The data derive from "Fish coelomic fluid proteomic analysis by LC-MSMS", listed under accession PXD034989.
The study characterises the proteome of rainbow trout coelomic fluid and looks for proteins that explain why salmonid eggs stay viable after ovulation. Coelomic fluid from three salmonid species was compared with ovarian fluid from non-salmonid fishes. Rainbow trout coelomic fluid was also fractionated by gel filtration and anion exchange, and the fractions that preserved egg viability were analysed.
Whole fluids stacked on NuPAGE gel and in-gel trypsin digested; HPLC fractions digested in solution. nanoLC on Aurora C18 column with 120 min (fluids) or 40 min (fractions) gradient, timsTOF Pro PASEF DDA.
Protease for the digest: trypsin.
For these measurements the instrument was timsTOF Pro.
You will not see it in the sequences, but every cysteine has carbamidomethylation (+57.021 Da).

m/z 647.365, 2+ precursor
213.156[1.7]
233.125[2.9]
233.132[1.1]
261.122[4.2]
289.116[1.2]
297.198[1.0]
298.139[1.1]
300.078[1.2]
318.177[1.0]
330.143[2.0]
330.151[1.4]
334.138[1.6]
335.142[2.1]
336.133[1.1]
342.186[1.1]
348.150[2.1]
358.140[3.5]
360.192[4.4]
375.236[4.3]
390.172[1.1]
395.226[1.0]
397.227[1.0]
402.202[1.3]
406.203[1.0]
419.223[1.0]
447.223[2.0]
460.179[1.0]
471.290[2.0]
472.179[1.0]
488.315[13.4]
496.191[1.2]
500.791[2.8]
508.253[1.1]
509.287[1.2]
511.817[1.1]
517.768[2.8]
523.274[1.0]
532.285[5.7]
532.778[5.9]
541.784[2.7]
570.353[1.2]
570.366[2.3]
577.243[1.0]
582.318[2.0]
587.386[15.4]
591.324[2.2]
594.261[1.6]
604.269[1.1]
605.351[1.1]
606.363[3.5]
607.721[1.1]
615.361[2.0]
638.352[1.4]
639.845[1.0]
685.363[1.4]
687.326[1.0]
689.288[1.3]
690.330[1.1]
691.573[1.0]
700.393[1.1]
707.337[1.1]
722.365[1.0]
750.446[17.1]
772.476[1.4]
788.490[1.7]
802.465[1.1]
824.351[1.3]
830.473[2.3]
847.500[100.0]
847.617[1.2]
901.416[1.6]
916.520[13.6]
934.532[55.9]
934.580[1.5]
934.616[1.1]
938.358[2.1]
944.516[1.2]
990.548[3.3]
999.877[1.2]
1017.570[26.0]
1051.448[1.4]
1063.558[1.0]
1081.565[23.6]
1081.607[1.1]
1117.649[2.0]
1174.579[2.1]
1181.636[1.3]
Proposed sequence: IVM(ox)SPYVLSIR
How sure: 0.99
Alternative assignments: none in contention
Molecular formula: C59H100N14O16S; Monoisotopic mass: 1292.7162 Da; Share of listed intensity explained: 78%; Bond coverage: 7 of 10; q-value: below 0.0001; Residues the ladder does not order: I1-V2, S9-R11
What each peak is: 213.156 is b2, 233.125 is int(PY-CO), 261.122 is int(PY), 330.143 is int(SPY-H2O), 334.138 is int(VM(ox)S), 342.186 is b3-H2O, 348.150 is int(SPY), 360.192 is b3, 375.236 is y3, 447.223 is b4, 471.290 is y4-NH3, 488.315 is y4, 532.285 is y9-H2O++, 532.778 is y9-NH3++, 570.366 is y5-NH3, 587.386 is y5, 615.361 is prec-CH4SO++, 638.352 is prec-H2O++, 707.337 is b6, 750.446 is y6, 830.473 is y7-NH3, 847.500 is y7, 916.520 is y8-H2O, 934.532 is y8, 1017.570 is y9-CH4SO, 1063.558 is y9-H2O, 1081.565 is y9